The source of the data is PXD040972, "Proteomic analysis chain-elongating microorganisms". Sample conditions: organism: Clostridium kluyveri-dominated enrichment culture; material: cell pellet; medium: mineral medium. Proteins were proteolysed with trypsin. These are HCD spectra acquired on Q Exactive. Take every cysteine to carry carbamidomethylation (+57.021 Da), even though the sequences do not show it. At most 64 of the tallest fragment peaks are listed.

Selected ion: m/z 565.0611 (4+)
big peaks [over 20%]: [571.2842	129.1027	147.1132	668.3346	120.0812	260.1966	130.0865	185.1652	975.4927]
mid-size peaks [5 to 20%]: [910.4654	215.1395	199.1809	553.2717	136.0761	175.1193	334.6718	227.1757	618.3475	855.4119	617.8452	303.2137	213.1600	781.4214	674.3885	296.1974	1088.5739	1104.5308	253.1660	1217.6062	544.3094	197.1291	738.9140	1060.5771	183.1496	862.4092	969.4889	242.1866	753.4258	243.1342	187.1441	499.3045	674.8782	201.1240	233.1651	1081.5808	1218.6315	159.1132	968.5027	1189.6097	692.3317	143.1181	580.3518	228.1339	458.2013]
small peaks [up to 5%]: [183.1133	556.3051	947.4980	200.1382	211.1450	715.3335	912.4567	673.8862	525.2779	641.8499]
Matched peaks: 571.2842 = b5; 129.1027 = y1-H2O; 147.1132 = y1; 668.3346 = b6; 120.0812 = imm(F); 260.1966 = y2; 130.0865 = y1-NH3; 185.1652 = internal VI-CO; 910.4654 = b8; 215.1395 = internal LE-CO; 199.1809 = internal IL-CO; 553.2717 = b5-H2O; 334.6718 = b6(2+); 227.1757 = internal IL; 618.3475 = y11(2+)+i; 617.8452 = y11(2+); 213.1600 = internal VI; 781.4214 = b7; 674.3885 = y12(2+); 253.1660 = b2-NH3; 544.3094 = y10(2+); 738.9140 = y13(2+); 183.1496 = internal PL-CO; 242.1866 = y2-H2O; 753.4258 = a7; 243.1342 = internal LE; 187.1441 = y3(2+); 458.2013 = internal REGD; 211.1450 = internal PL
Ranking:
1. IREGDPLEIFTDREGGVILK (90%)
Modified residues: none
Formula: C100H165N27O32
Precursor mass error: +1.7 ppm
Matched intensity: 67%
Bonds covered: 9 of 19
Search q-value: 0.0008
Precursor neutral mass: 2256.215 Da
Residues whose order the peaks leave open: I1-D5, T11-V17